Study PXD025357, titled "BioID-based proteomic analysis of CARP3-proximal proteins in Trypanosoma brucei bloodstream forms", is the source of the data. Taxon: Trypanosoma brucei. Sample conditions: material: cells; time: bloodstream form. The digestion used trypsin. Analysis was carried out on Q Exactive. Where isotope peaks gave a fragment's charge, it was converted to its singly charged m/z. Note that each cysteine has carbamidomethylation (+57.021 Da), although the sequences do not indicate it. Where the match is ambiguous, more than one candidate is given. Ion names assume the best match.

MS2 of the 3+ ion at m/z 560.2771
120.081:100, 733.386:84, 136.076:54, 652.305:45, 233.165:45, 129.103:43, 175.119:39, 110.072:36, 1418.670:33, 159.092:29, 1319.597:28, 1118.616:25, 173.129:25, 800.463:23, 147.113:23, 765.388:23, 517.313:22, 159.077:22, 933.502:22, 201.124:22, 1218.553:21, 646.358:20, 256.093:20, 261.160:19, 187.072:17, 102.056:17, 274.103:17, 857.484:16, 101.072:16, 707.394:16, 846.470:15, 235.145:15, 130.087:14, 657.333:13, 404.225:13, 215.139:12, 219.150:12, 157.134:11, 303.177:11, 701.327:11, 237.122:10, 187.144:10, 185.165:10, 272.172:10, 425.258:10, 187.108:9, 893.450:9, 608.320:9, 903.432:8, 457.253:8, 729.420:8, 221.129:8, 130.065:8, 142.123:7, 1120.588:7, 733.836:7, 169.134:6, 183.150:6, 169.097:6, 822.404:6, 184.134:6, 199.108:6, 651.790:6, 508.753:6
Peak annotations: 101.072: imm Q; 102.056: imm E; 110.072: imm H; 120.081: imm F; 136.076: imm Y; 175.119: y1; 233.165: a2; 261.160: b2; 508.753: y8^2; 651.790: y11-NH3^2; 652.305: y5; 701.327: y12-NH3^2; 765.388: y6; 1218.553: y10; 1319.597: y11; 1418.670: y12
What it could be:
1) FLVTSDNHLGYQER (confidence 0.99)
Calculated monoisotopic mass: 1677.8111 Da | Intensity explained: 40% | Cleavages seen: 7 of 13 | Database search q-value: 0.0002